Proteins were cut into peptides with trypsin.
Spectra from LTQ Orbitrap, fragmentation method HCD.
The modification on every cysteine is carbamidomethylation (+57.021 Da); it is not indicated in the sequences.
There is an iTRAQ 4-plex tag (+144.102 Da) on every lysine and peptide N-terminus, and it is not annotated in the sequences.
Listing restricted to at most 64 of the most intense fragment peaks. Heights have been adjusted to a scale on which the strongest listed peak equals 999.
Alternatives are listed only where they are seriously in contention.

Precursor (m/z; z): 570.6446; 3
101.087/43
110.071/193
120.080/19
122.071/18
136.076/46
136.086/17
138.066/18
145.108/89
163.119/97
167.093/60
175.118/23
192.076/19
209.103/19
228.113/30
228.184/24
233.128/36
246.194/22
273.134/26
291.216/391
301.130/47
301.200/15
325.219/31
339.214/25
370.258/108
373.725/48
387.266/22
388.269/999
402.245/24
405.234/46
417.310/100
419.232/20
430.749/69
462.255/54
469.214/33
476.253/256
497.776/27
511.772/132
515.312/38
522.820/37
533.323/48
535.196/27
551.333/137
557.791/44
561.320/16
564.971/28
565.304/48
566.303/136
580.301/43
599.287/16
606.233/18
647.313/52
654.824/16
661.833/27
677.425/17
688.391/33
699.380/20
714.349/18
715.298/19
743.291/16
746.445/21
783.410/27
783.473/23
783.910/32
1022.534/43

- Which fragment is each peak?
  {"110.07": "imm. H", "136.08": "imm. Y", "145.11": "intact tag", "209.10": "internal-AH", "273.13": "internal-HY-CO", "291.22": "y(1)", "301.13": "internal-HY", "339.21": "b(3)++", "370.26": "y(2)-H2O", "388.27": "y(2)", "417.31": "b(1)", "419.23": "b(4)++", "476.25": "b(5)++", "511.77": "b(6)++", "533.32": "y(3)-H2O", "535.20": "internal-PYCN", "551.33": "y(3)", "564.97": "precursor-NH3+++", "565.30": "precursor-NH3+++ isotope", "580.30": "b(7)++", "606.23": "internal-PYCNA", "647.31": "y(9)++", "661.83": "b(8)++", "677.43": "b(3)", "688.39": "y(4)", "743.29": "internal-PYCNAH", "1022.53": "b(6)"}

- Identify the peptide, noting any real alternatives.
  KPYCNAHYPK [secure, 99%]

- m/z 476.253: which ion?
  m/z: 476.253 | Ion: b(5)++ | Description: the first 5 residues (KPYCN), charge 2+